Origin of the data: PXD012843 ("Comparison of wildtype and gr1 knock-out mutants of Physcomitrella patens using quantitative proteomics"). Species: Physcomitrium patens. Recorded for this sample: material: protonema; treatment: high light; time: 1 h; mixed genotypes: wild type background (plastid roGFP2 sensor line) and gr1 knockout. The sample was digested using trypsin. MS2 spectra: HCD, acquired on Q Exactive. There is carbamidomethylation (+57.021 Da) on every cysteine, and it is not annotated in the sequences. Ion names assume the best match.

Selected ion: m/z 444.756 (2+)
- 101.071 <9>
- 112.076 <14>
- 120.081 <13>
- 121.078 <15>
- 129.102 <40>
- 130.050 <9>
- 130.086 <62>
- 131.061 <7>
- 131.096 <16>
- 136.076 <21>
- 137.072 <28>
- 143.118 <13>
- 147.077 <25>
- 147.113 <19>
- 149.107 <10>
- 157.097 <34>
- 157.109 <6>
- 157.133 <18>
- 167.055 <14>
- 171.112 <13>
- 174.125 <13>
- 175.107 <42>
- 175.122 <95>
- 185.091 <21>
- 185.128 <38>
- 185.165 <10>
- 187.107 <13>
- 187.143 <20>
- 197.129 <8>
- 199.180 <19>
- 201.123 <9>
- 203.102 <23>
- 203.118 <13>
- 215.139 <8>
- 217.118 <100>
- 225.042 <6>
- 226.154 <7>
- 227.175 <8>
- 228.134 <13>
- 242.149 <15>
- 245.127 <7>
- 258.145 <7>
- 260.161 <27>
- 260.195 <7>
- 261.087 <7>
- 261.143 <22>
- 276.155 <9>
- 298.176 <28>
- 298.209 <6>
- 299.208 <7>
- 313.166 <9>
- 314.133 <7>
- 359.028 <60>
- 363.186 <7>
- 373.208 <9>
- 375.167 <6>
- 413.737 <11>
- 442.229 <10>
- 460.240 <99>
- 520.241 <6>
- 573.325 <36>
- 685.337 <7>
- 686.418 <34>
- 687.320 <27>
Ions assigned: 147.113 [y1], 276.155 [y2], 363.186 [y3], 460.240 [y4], 573.325 [y5], 203.102 [b2], 129.102 [y1-18], 130.086 [y1-17], 258.145 [y2-18], 442.229 [y4-18], 185.091 [b2-18], 298.176 [b3-18], 175.107 [a2], 314.133 [int(PSE)]
Best candidate: TTILPSEK, probability 99%
Modifications: none
Formula: C39H69N9O14
Calculated mass: 887.4964 Da
Explained intensity: 31%
Residues whose order the peaks leave open: none